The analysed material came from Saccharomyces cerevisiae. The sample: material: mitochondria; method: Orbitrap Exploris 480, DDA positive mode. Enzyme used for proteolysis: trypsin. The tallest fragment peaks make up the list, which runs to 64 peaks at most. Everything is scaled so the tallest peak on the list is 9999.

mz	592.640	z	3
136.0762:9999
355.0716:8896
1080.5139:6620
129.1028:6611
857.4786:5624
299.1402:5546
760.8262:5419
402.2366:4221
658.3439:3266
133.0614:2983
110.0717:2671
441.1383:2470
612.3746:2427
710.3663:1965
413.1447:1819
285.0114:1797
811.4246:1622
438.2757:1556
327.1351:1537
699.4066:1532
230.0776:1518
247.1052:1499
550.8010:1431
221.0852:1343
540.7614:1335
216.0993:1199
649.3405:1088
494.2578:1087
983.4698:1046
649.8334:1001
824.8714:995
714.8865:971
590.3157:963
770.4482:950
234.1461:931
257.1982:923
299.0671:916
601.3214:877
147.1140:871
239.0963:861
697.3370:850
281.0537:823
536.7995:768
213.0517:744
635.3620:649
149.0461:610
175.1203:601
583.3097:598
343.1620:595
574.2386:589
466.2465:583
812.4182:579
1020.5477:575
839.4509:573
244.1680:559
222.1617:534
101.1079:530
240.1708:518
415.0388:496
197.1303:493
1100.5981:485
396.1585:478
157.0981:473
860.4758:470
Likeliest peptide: LKHEHLNDITNLTNN (prob. 0.99)
PTMs: none
Calculated monoisotopic mass: 1774.8962 Da
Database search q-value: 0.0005
From protein: Acetolactate synthase small subunit, mitochondrial (ILV6, P25605)
Taxon: Saccharomyces cerevisiae
Observed mass: 1774.898 Da
Cleavage: one end was not made by the enzyme
Stretches of unproven order: L1-D8
Ion assignments:
101.1079	imm K
110.0717	imm H
133.0614	y1
230.0776	y2-NH3
247.1052	y2
494.2578	b8^2
550.8010	b9^2
601.3214	b10^2
649.3405	b11-H2O^2
649.8334	b11-NH3^2
658.3439	b11^2
714.8865	b12^2
1100.5981	b9